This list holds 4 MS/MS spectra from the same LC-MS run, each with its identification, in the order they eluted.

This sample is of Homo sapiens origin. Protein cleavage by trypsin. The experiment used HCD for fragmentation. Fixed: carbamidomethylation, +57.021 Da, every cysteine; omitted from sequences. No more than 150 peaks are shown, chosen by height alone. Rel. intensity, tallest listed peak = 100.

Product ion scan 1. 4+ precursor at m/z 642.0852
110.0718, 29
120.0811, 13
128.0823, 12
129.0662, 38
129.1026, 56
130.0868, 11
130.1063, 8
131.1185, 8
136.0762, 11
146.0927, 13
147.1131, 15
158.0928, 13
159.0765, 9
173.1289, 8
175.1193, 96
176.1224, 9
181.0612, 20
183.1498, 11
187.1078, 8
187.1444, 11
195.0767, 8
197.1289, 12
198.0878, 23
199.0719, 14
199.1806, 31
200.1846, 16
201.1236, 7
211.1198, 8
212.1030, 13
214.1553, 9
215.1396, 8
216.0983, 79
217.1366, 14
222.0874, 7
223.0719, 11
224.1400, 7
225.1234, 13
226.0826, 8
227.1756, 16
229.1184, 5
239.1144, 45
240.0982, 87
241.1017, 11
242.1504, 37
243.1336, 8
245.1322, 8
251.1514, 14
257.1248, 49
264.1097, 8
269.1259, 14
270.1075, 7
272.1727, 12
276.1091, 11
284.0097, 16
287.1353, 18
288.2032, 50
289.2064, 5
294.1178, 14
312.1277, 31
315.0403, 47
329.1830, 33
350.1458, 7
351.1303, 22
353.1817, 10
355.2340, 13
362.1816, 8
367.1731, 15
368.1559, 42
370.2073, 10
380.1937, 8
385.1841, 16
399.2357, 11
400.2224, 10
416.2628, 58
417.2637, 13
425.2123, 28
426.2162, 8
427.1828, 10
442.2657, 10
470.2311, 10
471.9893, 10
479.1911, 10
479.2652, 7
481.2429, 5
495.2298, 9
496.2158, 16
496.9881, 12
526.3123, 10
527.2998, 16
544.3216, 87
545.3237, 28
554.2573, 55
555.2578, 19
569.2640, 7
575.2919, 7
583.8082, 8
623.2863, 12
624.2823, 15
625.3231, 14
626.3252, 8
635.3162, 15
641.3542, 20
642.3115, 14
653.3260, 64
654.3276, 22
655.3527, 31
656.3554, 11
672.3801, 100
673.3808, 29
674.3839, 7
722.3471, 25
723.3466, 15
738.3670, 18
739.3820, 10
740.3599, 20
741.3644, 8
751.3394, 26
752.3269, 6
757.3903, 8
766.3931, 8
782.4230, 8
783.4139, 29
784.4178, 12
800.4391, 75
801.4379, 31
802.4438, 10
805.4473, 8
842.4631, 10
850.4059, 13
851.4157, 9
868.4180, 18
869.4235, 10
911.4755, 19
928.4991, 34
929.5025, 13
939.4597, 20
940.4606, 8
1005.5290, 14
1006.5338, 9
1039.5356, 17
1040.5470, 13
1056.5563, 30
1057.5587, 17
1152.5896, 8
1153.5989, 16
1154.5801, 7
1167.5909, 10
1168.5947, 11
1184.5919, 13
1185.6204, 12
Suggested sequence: SSHLEVSQASQLLQQQQQQQLR at M+1
Probability correct: 90%
Other candidates: none in contention
Elemental formula: C106H178N36O38
Matched intensity: 63%
Taxon: Homo sapiens
Peak identities:
110.07 immonium H
158.09 y1-NH3
159.08 internal AS
175.12 y1
176.12 y1 isotope
187.11 internal VS
198.09 internal SQ-H2O
199.18 internal LL-CO
201.12 internal EV-CO
214.16 internal QL-CO
215.14 internal LE-CO
216.10 internal SQ
225.12 internal LE-H2O
227.18 internal LL
229.12 internal EV
242.15 internal QL
243.13 internal LE
251.15 internal HL
257.12 internal QQ
269.13 internal SQA-H2O
287.14 internal SQA
288.20 y2
289.21 y2 isotope
294.12 b3-H2O
312.13 b3
329.18 internal SQL
355.23 internal QLL
362.18 internal HLE-H2O
370.21 internal LQQ
380.19 internal HLE
385.18 internal QQQ
399.24 y3-NH3
400.22 internal ASQL
416.26 y3
417.26 y3 isotope
425.21 b4
426.22 b4 isotope
442.27 internal SQLL
470.23 b9^2+
479.27 internal HLEV
526.31 y4-H2O
527.30 y4-NH3
544.32 y4
545.32 y4 isotope
554.26 b5
555.26 b5 isotope
569.26 b11-NH3^2+
635.32 b6-H2O
653.33 b6
654.33 b6 isotope
655.35 y5-NH3
656.36 y5-NH3 isotope
672.38 y5
673.38 y5 isotope
674.38 y5 2nd isotope
722.35 b7-H2O
723.35 b7-H2O isotope
740.36 b7
741.36 b7 isotope
783.41 y6-NH3
784.42 y6-NH3 isotope
800.44 y6
801.44 y6 isotope
802.44 y6 2nd isotope
850.41 b8-H2O
851.42 b8-H2O isotope
868.42 b8
869.42 b8 isotope
911.48 y7-NH3
928.50 y7
929.50 y7 isotope
939.46 b9
940.46 b9 isotope
1039.54 y8-NH3
1040.55 y8-NH3 isotope
1056.56 y8
1057.56 y8 isotope
1167.59 y9-NH3
1168.59 y9-NH3 isotope

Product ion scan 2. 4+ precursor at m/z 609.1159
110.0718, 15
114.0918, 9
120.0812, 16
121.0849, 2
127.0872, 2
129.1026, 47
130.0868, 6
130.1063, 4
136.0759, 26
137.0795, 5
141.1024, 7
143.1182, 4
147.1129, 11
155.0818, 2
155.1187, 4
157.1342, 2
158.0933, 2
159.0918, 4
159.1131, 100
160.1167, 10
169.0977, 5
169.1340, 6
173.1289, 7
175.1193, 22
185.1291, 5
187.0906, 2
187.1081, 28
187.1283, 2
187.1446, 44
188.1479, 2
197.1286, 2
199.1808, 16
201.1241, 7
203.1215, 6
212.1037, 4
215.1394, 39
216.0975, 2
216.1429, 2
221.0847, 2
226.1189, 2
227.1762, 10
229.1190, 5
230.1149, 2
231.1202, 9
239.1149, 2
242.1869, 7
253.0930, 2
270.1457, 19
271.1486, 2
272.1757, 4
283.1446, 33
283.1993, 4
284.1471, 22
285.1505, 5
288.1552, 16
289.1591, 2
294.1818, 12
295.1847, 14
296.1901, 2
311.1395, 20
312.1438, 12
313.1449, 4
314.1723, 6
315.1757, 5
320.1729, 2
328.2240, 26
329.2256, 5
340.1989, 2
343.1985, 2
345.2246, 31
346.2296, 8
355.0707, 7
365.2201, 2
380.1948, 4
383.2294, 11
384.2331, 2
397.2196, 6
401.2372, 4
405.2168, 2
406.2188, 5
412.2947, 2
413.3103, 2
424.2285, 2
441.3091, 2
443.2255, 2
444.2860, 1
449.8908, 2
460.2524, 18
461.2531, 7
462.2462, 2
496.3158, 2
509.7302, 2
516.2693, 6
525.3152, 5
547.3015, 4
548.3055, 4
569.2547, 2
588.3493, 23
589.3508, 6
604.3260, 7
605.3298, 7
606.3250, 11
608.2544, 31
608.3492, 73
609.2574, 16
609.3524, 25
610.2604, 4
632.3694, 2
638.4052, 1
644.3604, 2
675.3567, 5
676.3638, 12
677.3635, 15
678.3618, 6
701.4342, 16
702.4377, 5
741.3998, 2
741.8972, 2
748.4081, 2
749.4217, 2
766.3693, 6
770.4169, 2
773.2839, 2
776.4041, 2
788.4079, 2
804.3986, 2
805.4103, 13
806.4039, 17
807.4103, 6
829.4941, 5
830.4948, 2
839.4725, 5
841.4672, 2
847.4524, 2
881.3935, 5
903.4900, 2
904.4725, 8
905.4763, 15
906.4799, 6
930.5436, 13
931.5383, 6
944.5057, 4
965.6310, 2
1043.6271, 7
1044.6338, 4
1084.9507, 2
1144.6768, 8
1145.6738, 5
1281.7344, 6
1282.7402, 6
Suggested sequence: SVTLLIKGPNKHTLTQIKDAVR at M+1
Probability correct: 90%
Other candidates: none in contention
Elemental formula: C108H190N32O31
Matched intensity: 35%
Taxon: Homo sapiens
Peak identities:
110.07 immonium H
158.09 y1-NH3
159.11 a2
160.12 a2 isotope
169.10 b2-H2O
175.12 y1
187.11 b2
270.15 b3-H2O
271.15 b3-H2O isotope
288.16 b3
289.16 b3 isotope
328.22 internal TLL
329.23 internal TLL isotope
340.20 internal PNK
343.20 internal LTQ
345.22 y3
346.23 y3 isotope
383.23 b4-H2O
384.23 b4-H2O isotope
397.22 internal KGPN
401.24 b4
412.29 internal LIKG
441.31 internal TLLI
443.23 y4-NH3
460.25 y4
461.25 y4 isotope
496.32 b5-H2O
588.35 y5
589.35 y5 isotope
632.37 y11-H2O^2+
701.43 y6
702.44 y6 isotope
829.49 y7
830.49 y7 isotope
839.47 y15^2+
930.54 y8
1043.63 y9
1044.63 y9 isotope
1144.68 y10
1145.67 y10 isotope
1281.73 y11
1282.74 y11 isotope

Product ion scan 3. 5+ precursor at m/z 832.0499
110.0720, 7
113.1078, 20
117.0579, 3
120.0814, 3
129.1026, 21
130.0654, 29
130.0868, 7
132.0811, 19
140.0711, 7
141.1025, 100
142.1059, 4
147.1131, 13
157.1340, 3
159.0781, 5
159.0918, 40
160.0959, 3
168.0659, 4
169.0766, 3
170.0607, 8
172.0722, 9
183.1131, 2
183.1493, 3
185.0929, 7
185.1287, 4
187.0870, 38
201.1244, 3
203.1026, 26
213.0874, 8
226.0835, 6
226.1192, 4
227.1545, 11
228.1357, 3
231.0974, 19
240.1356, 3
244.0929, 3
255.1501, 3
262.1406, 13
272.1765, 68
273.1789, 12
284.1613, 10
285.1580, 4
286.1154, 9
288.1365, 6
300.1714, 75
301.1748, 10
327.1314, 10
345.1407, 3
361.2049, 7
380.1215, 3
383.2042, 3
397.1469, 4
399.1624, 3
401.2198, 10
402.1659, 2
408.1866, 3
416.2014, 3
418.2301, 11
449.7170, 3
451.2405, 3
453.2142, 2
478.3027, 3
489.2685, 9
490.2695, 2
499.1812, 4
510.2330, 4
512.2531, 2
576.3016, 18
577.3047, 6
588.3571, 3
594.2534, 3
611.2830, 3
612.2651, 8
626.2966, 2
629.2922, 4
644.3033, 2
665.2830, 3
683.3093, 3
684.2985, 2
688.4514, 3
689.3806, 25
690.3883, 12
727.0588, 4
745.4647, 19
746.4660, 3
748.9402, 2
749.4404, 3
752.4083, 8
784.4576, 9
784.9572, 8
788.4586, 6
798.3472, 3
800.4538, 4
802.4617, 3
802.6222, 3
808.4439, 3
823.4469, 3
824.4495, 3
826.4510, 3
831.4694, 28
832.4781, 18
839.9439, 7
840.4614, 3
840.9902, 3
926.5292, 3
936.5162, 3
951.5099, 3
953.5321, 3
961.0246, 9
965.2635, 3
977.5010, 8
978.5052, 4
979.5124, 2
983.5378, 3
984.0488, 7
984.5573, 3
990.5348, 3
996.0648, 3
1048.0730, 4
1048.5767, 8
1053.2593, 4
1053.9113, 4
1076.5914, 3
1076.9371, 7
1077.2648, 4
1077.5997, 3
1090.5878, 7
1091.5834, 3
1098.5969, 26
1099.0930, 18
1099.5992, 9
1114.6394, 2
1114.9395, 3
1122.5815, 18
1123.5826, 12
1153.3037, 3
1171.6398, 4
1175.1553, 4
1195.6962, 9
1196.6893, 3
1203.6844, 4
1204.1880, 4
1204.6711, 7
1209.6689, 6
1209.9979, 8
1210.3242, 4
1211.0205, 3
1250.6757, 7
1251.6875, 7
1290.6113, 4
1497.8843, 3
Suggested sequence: IWTENGNLASTLGQHKGPIFALKWNKKGNYVLSAGVDK at M+1
Probability correct: 85%
Other candidates: none in contention
Elemental formula: C190H296N52O53
Matched intensity: 39%
Taxon: Homo sapiens
Peak identities:
110.07 immonium H
120.08 immonium F
129.10 y1-H2O
130.09 y1-NH3
147.11 y1
159.09 immonium W
160.10 immonium W isotope
228.14 internal AGV
262.14 y2
272.18 a2
273.18 a2 isotope
285.16 internal GNL
286.12 internal NGN
300.17 b2
301.17 b2 isotope
327.13 internal TEN-H2O
345.14 internal TEN
361.20 y3
383.20 b3-H2O
401.22 b3
402.17 internal TENG
418.23 y4
451.24 internal GQHK
489.27 y5
490.27 internal NYVL
512.25 b4-H2O
576.30 y6
577.30 y6 isotope
626.30 b5-H2O
644.30 b5
684.30 b6-NH3
689.38 y7
690.39 y7 isotope
788.46 y8
798.35 b7-NH3
826.45 b23^3+
839.94 y15^2+
951.51 y9
996.06 y18^2+
1076.59 y30^3+
1122.58 y11
1123.58 y11 isotope
1250.68 y12
1251.69 y12 isotope

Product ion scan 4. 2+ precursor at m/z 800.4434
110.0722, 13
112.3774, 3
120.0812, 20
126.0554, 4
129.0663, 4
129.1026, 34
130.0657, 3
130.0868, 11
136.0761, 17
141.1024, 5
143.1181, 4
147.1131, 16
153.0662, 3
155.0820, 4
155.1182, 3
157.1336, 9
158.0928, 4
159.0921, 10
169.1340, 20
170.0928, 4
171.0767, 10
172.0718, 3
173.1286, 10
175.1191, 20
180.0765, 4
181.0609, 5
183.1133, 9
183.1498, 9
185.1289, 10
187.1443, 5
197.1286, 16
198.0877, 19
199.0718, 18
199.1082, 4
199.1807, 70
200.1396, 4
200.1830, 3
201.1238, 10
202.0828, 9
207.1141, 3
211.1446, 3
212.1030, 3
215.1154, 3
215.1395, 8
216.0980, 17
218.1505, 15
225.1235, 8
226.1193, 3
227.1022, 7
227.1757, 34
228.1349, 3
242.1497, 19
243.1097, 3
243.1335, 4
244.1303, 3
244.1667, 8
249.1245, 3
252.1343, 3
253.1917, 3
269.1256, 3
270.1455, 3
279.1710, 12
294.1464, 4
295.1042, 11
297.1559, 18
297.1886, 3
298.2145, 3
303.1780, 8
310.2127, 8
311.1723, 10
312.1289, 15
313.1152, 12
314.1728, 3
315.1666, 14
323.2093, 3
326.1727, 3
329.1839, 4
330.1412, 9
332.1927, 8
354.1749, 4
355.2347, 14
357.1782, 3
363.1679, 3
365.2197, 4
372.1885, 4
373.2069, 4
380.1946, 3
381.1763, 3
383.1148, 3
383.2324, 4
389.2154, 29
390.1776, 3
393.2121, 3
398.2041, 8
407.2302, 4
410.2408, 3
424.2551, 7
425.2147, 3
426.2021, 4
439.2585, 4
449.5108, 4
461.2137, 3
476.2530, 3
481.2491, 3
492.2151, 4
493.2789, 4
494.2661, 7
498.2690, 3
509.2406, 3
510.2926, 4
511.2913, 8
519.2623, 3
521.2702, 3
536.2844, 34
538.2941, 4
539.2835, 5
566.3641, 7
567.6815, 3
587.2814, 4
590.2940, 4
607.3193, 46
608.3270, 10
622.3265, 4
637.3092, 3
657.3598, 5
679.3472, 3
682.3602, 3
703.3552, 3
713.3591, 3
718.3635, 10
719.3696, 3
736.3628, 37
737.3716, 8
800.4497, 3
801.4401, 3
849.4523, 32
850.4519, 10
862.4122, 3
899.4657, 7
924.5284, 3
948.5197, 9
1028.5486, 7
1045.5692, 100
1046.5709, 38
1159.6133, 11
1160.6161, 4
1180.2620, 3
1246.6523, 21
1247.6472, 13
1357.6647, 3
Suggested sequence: (+42.01)-TILGAGPVLEAFGNAK
Probability correct: 99%
Other candidates: none in contention
Elemental formula: C73H118N18O22
Matched intensity: 41%
Taxon: Homo sapiens
Peak identities:
120.08 immonium F
129.10 y1-H2O
130.09 y1-NH3
147.11 y1
200.14 y2-H2O
201.12 y2-NH3
218.15 y2
226.12 internal AGP
242.15 internal LGA
243.11 internal GNA
310.21 internal PVL
314.17 internal LEA
315.17 y3-NH3
332.19 y3
355.23 internal ILGA
372.19 y4-NH3
389.22 y4
390.18 internal AFGN
439.26 internal PVLE
510.29 internal PVLEA
519.26 y5-NH3
536.28 y5
590.29 y6-NH3
607.32 y6
608.33 y6 isotope
657.36 internal PVLEAF
736.36 y7
737.37 y7 isotope
849.45 y8
850.45 y8 isotope
948.52 y9
1028.55 y10-NH3
1045.57 y10
1046.57 y10 isotope